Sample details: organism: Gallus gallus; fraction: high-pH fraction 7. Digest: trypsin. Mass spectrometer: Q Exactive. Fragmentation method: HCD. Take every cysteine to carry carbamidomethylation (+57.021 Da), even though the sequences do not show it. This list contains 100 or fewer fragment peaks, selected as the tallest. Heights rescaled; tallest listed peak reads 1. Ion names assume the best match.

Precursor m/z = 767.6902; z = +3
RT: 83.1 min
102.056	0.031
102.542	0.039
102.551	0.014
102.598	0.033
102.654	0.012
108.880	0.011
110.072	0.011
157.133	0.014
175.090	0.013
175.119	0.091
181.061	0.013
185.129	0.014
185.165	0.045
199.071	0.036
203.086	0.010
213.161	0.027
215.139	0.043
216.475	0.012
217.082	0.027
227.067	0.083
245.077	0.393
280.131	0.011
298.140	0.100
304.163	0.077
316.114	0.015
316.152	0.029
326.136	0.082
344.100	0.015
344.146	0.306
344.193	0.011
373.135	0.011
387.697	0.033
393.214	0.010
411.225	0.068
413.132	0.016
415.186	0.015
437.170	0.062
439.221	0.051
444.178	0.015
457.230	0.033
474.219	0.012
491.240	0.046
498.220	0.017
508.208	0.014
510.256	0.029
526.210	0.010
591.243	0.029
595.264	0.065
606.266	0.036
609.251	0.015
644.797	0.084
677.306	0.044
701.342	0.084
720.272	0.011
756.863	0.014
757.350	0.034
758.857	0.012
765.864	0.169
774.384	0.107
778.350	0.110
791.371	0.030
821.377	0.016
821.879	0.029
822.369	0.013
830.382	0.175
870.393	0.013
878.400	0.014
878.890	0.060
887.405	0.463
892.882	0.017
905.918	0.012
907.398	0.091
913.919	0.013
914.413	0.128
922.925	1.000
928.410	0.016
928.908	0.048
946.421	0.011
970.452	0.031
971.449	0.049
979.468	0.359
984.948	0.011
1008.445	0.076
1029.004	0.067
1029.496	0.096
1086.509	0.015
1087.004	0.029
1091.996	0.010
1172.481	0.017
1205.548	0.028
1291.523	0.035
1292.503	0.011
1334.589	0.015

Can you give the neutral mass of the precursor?
The neutral mass is 2300.049 Da, from (m/z − 1.00728) × 3.

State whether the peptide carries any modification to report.
No modifications to list.

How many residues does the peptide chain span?
Its length is 20 residues.

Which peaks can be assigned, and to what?
175.12 y1, 304.16 y2, 774.38 y6, 387.70 y6^2, 595.26 y10^2, 644.80 y11^2, 701.34 y12^2, 765.86 y13^2, 830.38 y14^2, 887.41 y15^2, 922.93 y16^2, 979.47 y17^2, 1029.00 y18^2, 1086.51 y19^2, 245.08 b2, 344.15 b3, 457.23 b4, 757.35 y6-NH3, 1172.48 y10-NH3, 756.86 y13-H2O^2, 821.38 y14-H2O^2, 821.88 y14-NH3^2, 878.40 y15-H2O^2, 878.89 y15-NH3^2, 913.92 y16-H2O^2, 914.41 y16-NH3^2, 970.45 y17-H2O^2, 227.07 b2-H2O, 326.14 b3-H2O, 439.22 b4-H2O, 510.26 b5-H2O, 102.06 a1, 217.08 a2, 316.15 a3, 157.13 internal-IA-CO, 185.13 internal-IA, 185.17 internal-VI-CO, 213.16 internal-VI, 373.14 internal-NEE, 1029.50 y18^2+i, 1087.00 y19^2+i

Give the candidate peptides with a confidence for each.
#1 EDVIANEELVNEGDGRQEER [confident, 99%]

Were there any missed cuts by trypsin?
Cleavage was missed after R16, for a total of 1.

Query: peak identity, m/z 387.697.
For m/z 387.697, the assignment is y6^2: the last 6 residues (GRQEER), charge 2+.

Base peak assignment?
The signal at m/z 922.925 is annotated y16^2: the last 16 residues (ANEELVNEGDGRQEER), charge 2+.

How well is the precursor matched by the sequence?
Referenced to the computed m/z of 767.6912, the error is -1.3 ppm.